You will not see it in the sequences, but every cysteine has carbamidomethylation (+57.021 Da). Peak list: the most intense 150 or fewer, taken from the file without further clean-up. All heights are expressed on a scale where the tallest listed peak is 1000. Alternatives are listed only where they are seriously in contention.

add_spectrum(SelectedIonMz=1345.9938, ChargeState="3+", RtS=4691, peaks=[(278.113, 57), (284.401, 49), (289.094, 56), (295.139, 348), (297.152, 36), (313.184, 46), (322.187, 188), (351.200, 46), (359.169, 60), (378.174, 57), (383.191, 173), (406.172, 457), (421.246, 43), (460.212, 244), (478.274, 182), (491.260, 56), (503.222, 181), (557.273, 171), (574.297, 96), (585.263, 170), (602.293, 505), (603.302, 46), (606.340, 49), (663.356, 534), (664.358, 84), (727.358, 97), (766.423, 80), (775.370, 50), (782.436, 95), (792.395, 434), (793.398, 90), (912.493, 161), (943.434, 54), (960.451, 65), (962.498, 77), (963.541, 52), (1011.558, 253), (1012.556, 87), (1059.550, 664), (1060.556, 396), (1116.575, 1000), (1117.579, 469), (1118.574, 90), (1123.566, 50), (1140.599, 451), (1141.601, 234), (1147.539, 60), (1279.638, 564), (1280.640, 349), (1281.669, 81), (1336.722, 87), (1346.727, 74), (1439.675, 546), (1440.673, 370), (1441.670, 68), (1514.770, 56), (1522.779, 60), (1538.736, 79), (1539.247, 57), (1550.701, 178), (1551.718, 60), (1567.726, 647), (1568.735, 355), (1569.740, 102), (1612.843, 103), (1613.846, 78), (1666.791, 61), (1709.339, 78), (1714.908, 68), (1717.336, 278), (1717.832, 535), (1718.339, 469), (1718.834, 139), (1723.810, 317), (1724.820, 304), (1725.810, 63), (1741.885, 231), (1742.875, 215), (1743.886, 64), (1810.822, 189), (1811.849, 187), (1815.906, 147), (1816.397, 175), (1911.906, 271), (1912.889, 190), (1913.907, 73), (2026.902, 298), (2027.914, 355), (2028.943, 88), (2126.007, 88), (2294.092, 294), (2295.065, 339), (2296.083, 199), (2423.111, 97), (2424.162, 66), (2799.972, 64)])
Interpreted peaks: 322.187 (y2+); 478.274 (y4+); 606.340 (y5+); 663.356 (y6+); 792.395 (y7+); 962.498 (y9+); 1059.550 (y10+); 1116.575 (y11+); 1279.638 (y12+); 1439.675 (y13+); 1567.726 (y14+); 1666.791 (y15+); 1723.810 (y16+); 1810.822 (y17+); 1911.906 (y18+); 2026.902 (y19+); 2126.007 (y20+); 2294.092 (y22+); 1147.539 (y22++); 2423.111 (y23+); 1717.336 (y32++); 278.113 (b3+); 406.172 (b4+); 503.222 (b5+); 602.293 (b6+); 960.451 (b9+); 1612.843 (b15+); 1741.885 (b16+); 775.370 (y7-NH3+); 1550.701 (y14-NH3+); 585.263 (b6-NH3+); 943.434 (b9-NH3+); 378.174 (a4+); 574.297 (a6+); 289.094 (int. QC); 313.184 (int. PSK); 359.169 (int. PNF); 383.191 (int. PAVD); 603.302 (b6+ iso1); 664.358 (y6+ iso1); 793.398 (y7+ iso1); 1060.556 (y10+ iso1); 1117.579 (y11+ iso1); 1118.574 (y11+ iso2); 1280.640 (y12+ iso1); 1440.673 (y13+ iso1); 1441.670 (y13+ iso2); 1568.735 (y14+ iso1); 1569.740 (y14+ iso2); 1613.846 (b15+ iso1); 1717.832 (y32++ iso1); 1718.339 (y32++ iso2); 1718.834 (y32++ iso3); 1724.820 (y16+ iso1); 1725.810 (y16+ iso2); 1742.875 (b16+ iso1); 1743.886 (b16+ iso2); 2027.914 (y19+ iso1)
Suggested sequence: YGGQPVPNFPSKLQVEPAVDTSGVQCYGPGIEGQGVFR selected as M+1, probability 0.90
Mods: only the fixed ones
Theoretical neutral mass: 4033.9633 Da
Explained intensity: 75%
Protein's organism: Homo sapiens
Measured neutral mass: 4034.960 Da (M+1 peak)
Order taken from the database: Y1-G3, P7-F9, P10-V15, P17-A18, G30-I31, G35-V36, F37-R38

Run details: The biological material was derived from Homo sapiens. Conditions of this sample: clinical group: rheumatoid arthritis; material: CD19+ B cells; treatment: tocilizumab; time: 4 months; method: LC-MS/MS Q Exactive. Digestion enzyme: trypsin. For these spectra the fragmentation method was HCD.